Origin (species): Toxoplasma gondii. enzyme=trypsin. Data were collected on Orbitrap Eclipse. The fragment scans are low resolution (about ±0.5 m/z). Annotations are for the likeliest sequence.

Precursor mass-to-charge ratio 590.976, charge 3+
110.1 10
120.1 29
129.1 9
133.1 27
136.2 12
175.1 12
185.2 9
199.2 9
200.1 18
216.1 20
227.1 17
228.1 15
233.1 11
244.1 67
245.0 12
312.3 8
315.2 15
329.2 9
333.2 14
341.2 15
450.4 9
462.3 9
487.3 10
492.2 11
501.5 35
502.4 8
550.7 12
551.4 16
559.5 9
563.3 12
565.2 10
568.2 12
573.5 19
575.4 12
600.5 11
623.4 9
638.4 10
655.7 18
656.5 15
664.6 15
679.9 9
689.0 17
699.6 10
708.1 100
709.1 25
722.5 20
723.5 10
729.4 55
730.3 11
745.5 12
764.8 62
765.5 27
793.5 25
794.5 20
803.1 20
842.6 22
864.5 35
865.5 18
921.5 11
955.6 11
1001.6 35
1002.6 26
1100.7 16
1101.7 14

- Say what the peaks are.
  y1 +R 175.1, y3 +AS 333.2, y4 +E 462.3, y5 +L 575.4, y6 +F 722.5, y7 +A 793.5, y8 +A 864.5, y9 +H 1001.6, y9(2+) 501.5, y10 +V 1100.7, y11(2+) +V 600.5, y12(2+) +Q 664.6, y13(2+) +S 708.1, y14(2+) +I 764.8, b2 +DQ 244.1, y3-H2O 315.2, b2-NH3 227.1, a2 216.1, b12(2+) or y12-H2O(2+) 655.7, imm H 110.1, imm F 120.1, y6 isotope 723.5, y8 isotope 865.5, y9 isotope 1002.6, y10 isotope 1101.7

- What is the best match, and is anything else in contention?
  1. DQISQVVHAAFLEASR | 0.99

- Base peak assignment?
  The signal at m/z 708.1 is annotated y13(2+): the last 13 residues (SQVVHAAFLEASR), charge 2+.

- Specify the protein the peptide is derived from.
  Cyclic nucleotide-binding domain-containing protein (TGME49_295850, A0A125YQM1), residues 796 to 811.

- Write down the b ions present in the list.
  b2.